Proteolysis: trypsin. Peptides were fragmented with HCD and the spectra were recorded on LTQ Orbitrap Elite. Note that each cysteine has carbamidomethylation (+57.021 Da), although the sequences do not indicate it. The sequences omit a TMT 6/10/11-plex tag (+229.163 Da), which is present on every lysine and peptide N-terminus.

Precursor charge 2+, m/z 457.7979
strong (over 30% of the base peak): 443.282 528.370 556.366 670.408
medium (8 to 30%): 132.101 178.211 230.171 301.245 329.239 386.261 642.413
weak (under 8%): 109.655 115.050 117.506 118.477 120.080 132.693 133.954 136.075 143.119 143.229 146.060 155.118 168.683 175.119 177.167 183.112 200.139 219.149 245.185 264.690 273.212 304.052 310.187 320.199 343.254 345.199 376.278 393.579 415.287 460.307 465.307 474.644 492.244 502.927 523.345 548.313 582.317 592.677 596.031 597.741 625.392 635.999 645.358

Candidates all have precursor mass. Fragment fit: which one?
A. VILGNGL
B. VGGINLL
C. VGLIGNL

Choose B, VGGINLL.

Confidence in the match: 98%
Peak labels:
443.282,b3
670.408,b5
556.366,b4
528.370,a4
230.171,tag ion
642.413,a5
329.239,b1
301.245,a1
386.261,b2
132.101,y1
415.287,a3
245.185,y2
115.050,int. GG